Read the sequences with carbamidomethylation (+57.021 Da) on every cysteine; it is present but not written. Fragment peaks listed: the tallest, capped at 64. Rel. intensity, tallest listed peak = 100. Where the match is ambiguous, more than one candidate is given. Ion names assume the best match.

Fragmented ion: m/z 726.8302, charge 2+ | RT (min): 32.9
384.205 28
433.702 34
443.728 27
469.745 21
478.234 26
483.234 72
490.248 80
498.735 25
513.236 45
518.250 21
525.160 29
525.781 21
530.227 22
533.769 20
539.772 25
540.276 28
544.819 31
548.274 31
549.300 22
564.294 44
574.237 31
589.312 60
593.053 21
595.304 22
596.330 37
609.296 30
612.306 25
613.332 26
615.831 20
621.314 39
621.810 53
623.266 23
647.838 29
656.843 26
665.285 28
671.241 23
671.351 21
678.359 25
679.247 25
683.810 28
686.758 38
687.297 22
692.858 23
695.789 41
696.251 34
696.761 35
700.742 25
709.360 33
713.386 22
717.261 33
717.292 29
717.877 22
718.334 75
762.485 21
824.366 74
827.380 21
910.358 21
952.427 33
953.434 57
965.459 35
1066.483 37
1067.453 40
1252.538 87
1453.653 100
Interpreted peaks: 595.304 [y(5)] | 709.360 [y(6) +N] | 824.366 [y(7) +D] | 952.427 [y(8) +Q] | 1066.483 [y(9) +N] | 1252.538 [y(11) +DA] | 718.334 [prec-NH3++]
What it could be: {"SLDANQDNSVDFK": 0.99}
Modified residues: none | Explained intensity: 16% | Neutral mass: 1451.646 Da

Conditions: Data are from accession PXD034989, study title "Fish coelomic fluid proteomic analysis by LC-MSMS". Protein cleavage by trypsin. Instrument for these spectra: timsTOF Pro.